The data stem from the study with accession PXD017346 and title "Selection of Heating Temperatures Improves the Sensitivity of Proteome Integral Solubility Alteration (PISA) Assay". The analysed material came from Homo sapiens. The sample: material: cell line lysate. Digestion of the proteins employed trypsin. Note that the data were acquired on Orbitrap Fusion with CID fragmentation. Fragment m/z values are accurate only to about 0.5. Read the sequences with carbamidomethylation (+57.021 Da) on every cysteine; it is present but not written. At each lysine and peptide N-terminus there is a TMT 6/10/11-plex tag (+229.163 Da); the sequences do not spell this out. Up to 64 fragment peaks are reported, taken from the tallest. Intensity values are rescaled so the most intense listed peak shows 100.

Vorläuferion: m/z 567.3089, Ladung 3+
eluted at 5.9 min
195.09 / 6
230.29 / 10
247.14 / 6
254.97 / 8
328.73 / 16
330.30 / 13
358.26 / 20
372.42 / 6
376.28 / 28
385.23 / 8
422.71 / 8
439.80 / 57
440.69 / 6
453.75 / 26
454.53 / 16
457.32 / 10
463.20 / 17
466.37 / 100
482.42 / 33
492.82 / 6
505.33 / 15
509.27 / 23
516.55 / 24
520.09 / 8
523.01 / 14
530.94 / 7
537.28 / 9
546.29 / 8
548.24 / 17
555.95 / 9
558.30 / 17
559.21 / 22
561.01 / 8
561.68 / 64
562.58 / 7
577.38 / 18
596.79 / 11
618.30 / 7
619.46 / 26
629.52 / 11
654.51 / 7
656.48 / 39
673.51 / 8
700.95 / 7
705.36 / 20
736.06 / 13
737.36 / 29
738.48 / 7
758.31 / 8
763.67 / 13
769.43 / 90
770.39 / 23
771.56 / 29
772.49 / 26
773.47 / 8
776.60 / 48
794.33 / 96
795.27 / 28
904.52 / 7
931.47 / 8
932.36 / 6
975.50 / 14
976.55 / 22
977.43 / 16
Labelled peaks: y1 +K 376.28 | y2 +S 463.20 | y3 +N 577.38 | y4 +C 737.36 | y5 +G 794.33 | y6 +H 931.47 | y6 2+ 466.37 | y7 2+ +L 523.01 | y8 2+ +F 596.79 | b3 +AAH 509.27 | b4 +F 656.48 | b4 2+ 328.73 | b5 +L 769.43 | b5 2+ 385.23 | b6 2+ +H 453.75 | b7 2+ +G 482.42 | b9 2+ +CN 619.46 | y1-H2O 358.26 | precursor-H2O 3+ 561.68 | y4 isotope 738.48 | b5 isotope 770.39 | y5 isotope 795.27 | y6 isotope 932.36
Putative IDs:
* AAHFLHGCNSK | 99%
Mods: only the fixed ones
Intensity explained: 56%
Cleavages seen: 8 of 10
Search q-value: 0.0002
Taxon: Homo sapiens
Measured neutral mass: 1698.905 Da
Residues whose order the peaks leave open: A1-H3